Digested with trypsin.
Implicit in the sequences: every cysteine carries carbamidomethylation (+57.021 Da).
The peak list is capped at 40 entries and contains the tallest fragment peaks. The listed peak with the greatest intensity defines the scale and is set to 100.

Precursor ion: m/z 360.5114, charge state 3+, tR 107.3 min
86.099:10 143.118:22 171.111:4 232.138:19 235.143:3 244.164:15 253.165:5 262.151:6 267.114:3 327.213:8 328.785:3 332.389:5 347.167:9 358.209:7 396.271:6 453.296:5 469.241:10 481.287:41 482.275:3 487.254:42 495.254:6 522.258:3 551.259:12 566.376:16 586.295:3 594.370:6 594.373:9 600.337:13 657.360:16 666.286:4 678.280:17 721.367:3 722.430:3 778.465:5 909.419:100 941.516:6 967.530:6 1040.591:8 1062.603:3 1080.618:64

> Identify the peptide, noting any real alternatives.
GISRN[Deamidated]GFDGR, probability 99%

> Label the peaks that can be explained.
mz,ion
232.14,y2
347.17,y3
551.26,y5
666.29,y6
909.42,y8
171.11,b2
586.30,b6
143.12,a2
86.10,L/I immonium

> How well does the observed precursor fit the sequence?
Theory gives m/z 360.5125; the error is then -3.0 ppm.

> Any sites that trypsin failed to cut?
Number missed: 1, directly after R4.